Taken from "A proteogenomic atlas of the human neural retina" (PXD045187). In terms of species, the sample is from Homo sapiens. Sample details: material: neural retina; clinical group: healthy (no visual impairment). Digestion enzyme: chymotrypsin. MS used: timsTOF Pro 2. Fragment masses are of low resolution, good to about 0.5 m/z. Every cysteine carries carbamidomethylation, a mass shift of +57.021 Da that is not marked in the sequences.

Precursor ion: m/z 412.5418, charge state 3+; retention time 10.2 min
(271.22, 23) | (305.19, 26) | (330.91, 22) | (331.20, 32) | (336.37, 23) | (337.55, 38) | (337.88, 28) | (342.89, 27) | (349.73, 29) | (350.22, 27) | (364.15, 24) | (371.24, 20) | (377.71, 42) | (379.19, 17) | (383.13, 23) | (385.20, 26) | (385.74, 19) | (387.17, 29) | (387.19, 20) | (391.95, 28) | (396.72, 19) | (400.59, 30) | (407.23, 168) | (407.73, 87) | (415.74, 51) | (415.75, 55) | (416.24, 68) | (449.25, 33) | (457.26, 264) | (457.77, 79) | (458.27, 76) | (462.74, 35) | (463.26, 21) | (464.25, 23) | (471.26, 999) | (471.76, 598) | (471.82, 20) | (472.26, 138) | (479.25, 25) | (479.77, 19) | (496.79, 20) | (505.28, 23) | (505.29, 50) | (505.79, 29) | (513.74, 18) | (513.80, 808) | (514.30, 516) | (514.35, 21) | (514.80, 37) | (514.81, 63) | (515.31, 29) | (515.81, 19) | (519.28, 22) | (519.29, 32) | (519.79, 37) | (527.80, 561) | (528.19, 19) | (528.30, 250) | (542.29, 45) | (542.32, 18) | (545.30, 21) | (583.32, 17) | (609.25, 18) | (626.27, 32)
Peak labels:
542.29  b5
407.23  b7²⁺
471.26  b8²⁺
527.80  b9²⁺
First choice: RAAQDRDQIY (0.98)
Mods: none
Calculated mass: 1234.6054 Da
Error: -1.5 ppm
Explained intensity: 29%
Bond coverage: 4 of 9
Protein: Transformer-2 protein homolog beta (TRA2B, P62995)
Species: Homo sapiens
Observed mass: 1234.604 Da
Residues whose order the peaks leave open: R1-D5, R6-D7